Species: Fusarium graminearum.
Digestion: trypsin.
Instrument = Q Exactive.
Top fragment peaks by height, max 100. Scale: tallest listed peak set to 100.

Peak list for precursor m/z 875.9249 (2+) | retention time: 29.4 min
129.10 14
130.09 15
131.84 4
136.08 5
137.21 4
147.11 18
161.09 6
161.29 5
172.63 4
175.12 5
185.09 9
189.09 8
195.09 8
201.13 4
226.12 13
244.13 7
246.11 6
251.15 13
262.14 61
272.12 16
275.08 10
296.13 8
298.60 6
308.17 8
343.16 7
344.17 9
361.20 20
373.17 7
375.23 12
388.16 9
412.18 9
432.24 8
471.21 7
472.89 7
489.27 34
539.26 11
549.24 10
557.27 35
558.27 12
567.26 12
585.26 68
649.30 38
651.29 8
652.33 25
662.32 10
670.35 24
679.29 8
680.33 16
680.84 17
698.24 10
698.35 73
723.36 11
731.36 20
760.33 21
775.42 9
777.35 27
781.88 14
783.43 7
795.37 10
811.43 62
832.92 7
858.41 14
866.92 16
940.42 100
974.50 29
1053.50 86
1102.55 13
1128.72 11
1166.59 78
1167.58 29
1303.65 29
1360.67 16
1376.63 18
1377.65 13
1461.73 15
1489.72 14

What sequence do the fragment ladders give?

Precursor record: m/z 875.9249 | charge 2+ | neutral mass 1749.835 Da.

y series, read from the C-terminus, starting from water plus a proton (19.018):
y1 147.11: +128.09 = K
y2 262.14: +115.03 = D
y3 375.23: +113.09 = L/I
y4 432.24: +57.01 = G
y5 489.27: +57.03 = G
y6 649.30: +160.03 = C(+57.02)
y7 777.35: +128.05 = Q
y8 940.42: +163.07 = Y
y9 1053.50: +113.08 = L/I
y10 1166.59: +113.09 = L/I
y11 1303.65: +137.06 = H
y12 1360.67: +57.02 = G
y13 1461.73: +101.06 = T
End of the y ladder to MH+: 289.11 = a gap, not read here

Starting from a proton (1.007), the b series reads from the N-terminus:
b2 189.09: +188.08 = a gap that could be S + T
b(n) 585.26: +396.17 = a gap, not read here
b(n) 698.35: +113.09 = L/I
b(n) 811.43: +113.08 = L/I
b(n) 974.50: +163.07 = Y
b(n) 1102.55: +128.05 = Q
b(n) 1376.63: +274.08 = a gap that could be C(+57.02) + N
b(n) 1489.72: +113.09 = L/I
The whole peptide (MH+ - H2O) lies 243.11 above the last b ion, matching a gap that could be D + K, or G + W

The complement of y 1461.73 lies 101.03 from b 189.09: T

These steps get as far as <188.08>TTGHLLYQC[+57.0215]GGLDK, leaving the gaps open. L is written for L/I.

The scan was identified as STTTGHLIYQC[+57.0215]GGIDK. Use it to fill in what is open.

Gap 188.08 -> ST (188.080)
Calculated mass 1749.836 Da; observed 1749.835 Da.

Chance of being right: 0.99
Ion assignments:
147.11: y1
262.14: y2
375.23: y3
432.24: y4
489.27: y5
649.30: y6
777.35: y7
940.42: y8
1053.50: y9
1166.59: y10
1303.65: y11
652.33: y11++
1360.67: y12
680.84: y12++
1461.73: y13
731.36: y13++
781.88: y14++
189.09: b2
585.26: b6
698.35: b7
811.43: b8
974.50: b9
1102.55: b10
1376.63: b13
1489.72: b14
129.10: y1-H2O
130.09: y1-NH3
244.13: y2-H2O
760.33: y7-NH3
272.12: b3-H2O
373.17: b4-H2O
567.26: b6-H2O
680.33: b7-H2O
161.09: a2
557.27: a6
670.35: a7
866.92: parent-H2O++
195.09: int GH
251.15: int HL
275.08: int C[+57.0215]GG
296.13: int TGH
308.17: int GHL
136.08: imm(Y)